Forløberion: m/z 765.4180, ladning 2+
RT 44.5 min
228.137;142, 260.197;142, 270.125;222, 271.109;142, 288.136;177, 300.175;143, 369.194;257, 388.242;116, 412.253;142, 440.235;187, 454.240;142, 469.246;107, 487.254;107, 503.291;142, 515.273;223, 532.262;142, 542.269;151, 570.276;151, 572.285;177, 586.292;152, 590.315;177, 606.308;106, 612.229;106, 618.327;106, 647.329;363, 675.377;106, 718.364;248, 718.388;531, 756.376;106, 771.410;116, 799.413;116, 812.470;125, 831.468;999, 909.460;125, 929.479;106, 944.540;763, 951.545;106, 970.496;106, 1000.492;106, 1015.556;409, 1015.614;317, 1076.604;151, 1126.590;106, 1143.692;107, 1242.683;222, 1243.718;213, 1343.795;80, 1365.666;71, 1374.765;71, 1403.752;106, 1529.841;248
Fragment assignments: 260.197: y2 +LK, 503.291: y4 +DQ, 590.315: y5 +S, 647.329: y6 +G, 718.364: y7 +A, 831.468: y8 +L, 944.540: y9 +L, 1242.683: y12 +VQA, 288.136: b2 +WT, 586.292: b5 +VQA, 812.470: b7 +LL, 1126.590: y11-NH3, 270.125: b2-H2O, 369.194: b3-H2O, 1529.841: parent, 228.137: int VQ, 412.253: int VQAL
First choice: WTVQALLAGSDQLK
ID confidence: secure
Calculated mass: 1528.8249 Da
Mass error: -2.3 ppm
Explained intensity: 47%

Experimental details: Descriptive proteome analysis of the venom of the wasp Vespa mandarinia, alongside peptidome and metabolome analyses, to catalogue venom proteins, toxic peptides and bioactive metabolites. This dataset has a single proteomics run and no comparison groups. Digestion was done with trypsin. Data were collected on TripleTOF 5600+.